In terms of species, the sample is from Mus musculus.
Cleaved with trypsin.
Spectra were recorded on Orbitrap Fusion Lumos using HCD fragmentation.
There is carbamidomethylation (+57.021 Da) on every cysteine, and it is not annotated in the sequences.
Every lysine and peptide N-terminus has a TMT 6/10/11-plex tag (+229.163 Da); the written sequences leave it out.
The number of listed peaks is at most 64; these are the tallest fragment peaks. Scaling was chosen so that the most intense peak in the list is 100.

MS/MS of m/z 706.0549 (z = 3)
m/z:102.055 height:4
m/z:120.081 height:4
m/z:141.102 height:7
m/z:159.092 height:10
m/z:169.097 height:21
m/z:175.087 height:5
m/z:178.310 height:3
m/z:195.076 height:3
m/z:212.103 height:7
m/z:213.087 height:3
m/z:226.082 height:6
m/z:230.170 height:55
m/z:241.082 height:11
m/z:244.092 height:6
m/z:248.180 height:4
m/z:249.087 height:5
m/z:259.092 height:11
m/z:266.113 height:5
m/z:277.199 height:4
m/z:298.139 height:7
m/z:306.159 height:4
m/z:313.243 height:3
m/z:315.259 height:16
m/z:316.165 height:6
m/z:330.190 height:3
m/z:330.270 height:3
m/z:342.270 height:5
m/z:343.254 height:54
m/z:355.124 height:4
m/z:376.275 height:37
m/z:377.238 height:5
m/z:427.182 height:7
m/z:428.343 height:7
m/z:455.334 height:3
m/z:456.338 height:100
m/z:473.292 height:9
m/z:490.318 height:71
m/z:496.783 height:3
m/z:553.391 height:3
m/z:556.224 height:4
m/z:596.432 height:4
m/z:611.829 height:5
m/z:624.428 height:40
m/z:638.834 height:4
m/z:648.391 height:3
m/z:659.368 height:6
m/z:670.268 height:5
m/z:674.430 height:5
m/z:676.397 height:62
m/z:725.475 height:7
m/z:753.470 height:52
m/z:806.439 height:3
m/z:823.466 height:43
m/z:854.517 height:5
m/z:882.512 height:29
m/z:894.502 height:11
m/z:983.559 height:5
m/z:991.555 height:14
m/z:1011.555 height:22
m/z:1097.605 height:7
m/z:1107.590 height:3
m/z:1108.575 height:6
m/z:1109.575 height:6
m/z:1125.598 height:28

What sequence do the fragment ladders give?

Precursor m/z 706.0549, charge 3+, neutral mass 2115.143 Da.

We read the y series from the C-terminus, starting from water plus a proton (19.018):
y1 376.275: +357.257 = K(+229.16)
y2 490.318: +114.043 = N
y3 676.397: +186.079 = W
y4 823.466: +147.069 = F
y5 894.502: +71.036 = A
y6 991.555: +97.053 = P
Intact peptide (MH+) less the final y ion: 1124.60 = a gap of unknown composition

Reading from the N-terminal end, the b series starts at a proton (1.007):
b1 343.254: +342.247 = L/I with the terminal +229.16
b2 456.338: +113.084 = L/I
b3 553.391: +97.053 = P
b4 624.428: +71.037 = A
b5 753.470: +129.042 = E
b6 882.512: +129.042 = E
b7 1011.555: +129.043 = E
b8 1125.598: +114.043 = N

Record: peptide IIPAEEENPAFWNK, matched; mass 2115.141 Da, calculated. The steps do not tell L from I, so the letters chosen there are not shown by the ladders.

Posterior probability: 99%
Peak assignments: 102.055 = imm(E), 120.081 = imm(F), 141.102 = internal-PA-CO, 159.092 = imm(W), 169.097 = internal-PA, 212.103 = internal-NP, 226.082 = internal-EN-H2O, 230.170 = cleaved tag, 241.082 = internal-EE-H2O, 244.092 = internal-EN, 259.092 = internal-EE, 298.139 = internal-PAE, 315.259 = a1, 316.165 = internal-PAF, 330.190 = y3-NH3²⁺, 343.254 = b1, 376.275 = y1, 427.182 = internal-PAEE, 428.343 = a2, 456.338 = b2, 473.292 = y2-NH3, 490.318 = y2, 553.391 = b3, 556.224 = internal-PAEEE, 596.432 = a4, 624.428 = b4, 659.368 = y3-NH3, 670.268 = internal-PAEEEN, 676.397 = y3, 725.475 = a5, 753.470 = b5, 806.439 = y4-NH3, 823.466 = y4, 854.517 = a6, 882.512 = b6, 894.502 = y5, 983.559 = a7, 991.555 = y6, 1011.555 = b7, 1097.605 = a8, 1107.590 = b8-H2O, 1108.575 = b8-NH3, 1109.575 = b8-NH3+i, 1125.598 = b8